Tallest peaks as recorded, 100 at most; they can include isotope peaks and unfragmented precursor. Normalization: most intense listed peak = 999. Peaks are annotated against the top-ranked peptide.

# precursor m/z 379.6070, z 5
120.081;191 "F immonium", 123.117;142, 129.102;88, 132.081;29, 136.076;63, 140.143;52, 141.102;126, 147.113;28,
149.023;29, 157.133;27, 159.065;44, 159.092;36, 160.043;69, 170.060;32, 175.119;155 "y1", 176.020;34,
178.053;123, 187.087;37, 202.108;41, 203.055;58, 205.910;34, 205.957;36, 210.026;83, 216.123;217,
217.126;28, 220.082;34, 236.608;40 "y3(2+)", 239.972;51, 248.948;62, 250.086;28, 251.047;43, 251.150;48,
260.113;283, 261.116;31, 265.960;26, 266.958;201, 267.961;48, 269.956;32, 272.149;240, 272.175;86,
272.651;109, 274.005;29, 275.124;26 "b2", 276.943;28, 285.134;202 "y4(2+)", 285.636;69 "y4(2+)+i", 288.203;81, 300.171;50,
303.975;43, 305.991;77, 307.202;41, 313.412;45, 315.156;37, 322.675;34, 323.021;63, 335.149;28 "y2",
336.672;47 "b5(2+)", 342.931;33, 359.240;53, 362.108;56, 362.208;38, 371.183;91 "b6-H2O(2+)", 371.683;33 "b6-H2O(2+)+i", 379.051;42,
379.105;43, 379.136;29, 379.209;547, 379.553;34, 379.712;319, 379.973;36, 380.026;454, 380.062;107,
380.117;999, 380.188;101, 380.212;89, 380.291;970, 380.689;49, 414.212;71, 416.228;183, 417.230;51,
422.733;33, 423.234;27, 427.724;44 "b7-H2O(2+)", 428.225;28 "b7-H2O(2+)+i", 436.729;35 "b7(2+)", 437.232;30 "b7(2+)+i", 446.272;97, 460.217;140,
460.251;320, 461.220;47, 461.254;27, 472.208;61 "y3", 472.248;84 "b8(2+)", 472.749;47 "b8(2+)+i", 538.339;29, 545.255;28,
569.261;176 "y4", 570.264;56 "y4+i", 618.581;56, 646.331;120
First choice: HHFLHSLALLGVPHC(+57.02)R
Conf.: 99%
Competing matches: -
Modified residues: carbamidomethylation on C15; Theoretical neutral mass: 1892.9944 Da; Precursor error: +2.2 ppm; Protein: Transmembrane protein 256 (TMEM256, Q8N2U0); Residues: 47-62; Organism: Homo sapiens; Precursor neutral mass: 1892.999 Da; Order not shown by the fragments: F3-H5, S6-L7, L9-V12

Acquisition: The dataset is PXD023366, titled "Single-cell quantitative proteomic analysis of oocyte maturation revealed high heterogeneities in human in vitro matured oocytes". The sample was obtained from Homo sapiens. Single oocytes lysed in RapiGest, reduced with DTT, alkylated with iodoacetamide, digested with trypsin, desalted on StageTips; label-free LC-MS/MS on a Q Exactive HF. Experimental condition: material: oocyte (single cell); time: germinal vesicle stage; treatment: none (immature). Digestion protease: trypsin. Measured on Q Exactive HF (HCD).